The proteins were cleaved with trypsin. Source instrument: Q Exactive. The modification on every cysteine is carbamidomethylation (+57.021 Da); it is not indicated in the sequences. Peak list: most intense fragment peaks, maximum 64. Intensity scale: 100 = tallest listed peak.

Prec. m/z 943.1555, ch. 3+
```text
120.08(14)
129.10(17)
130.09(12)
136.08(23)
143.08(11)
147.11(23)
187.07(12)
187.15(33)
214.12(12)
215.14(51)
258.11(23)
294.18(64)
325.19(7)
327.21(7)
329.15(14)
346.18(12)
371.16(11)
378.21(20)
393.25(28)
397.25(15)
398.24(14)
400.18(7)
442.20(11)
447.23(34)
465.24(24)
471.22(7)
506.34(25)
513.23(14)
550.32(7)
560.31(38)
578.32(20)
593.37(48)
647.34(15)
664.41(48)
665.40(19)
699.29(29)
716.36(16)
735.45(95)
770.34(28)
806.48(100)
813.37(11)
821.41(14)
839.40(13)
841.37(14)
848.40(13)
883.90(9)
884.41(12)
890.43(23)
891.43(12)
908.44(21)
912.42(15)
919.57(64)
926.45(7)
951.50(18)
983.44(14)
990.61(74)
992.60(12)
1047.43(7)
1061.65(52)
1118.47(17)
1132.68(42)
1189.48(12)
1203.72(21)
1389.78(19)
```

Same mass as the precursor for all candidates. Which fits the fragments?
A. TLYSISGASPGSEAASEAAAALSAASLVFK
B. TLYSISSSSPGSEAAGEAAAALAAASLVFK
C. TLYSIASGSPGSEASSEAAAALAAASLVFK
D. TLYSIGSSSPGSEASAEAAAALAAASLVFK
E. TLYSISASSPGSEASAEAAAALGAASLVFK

TLYSISSSSPGSEAAGEAAAALAAASLVFK, option B. Matched b and y ions by option: 11 for A, 20 for B, 17 for C, 17 for D and 12 for E.

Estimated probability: 0.99
Annotation: 120.08: F immonium | 129.10: y1-H2O | 130.09: y1-NH3 | 136.08: Y immonium | 143.08: internal AA | 147.11: y1 | 187.07: internal GE | 187.15: a2 | 214.12: internal AAA | 215.14: b2 | 258.11: internal AGE | 294.18: y2 | 327.21: internal AAAL | 329.15: internal SSPG | 371.16: internal PGSE | 378.21: b3 | 393.25: y3 | 442.20: internal PGSEA | 447.23: b4-H2O | 465.24: b4 | 506.34: y4 | 513.23: internal PGSEAA | 550.32: a5 | 560.31: b5-H2O | 578.32: b5 | 593.37: y5 | 647.34: b6-H2O | 664.41: y6 | 735.45: y7 | 806.48: y8 | 821.41: b8-H2O | 908.44: b9-H2O | 919.57: y9 | 926.45: b9 | 951.50: y21++ | 990.61: y10 | 1061.65: y11 | 1132.68: y12 | 1203.72: y13 | 1389.78: y15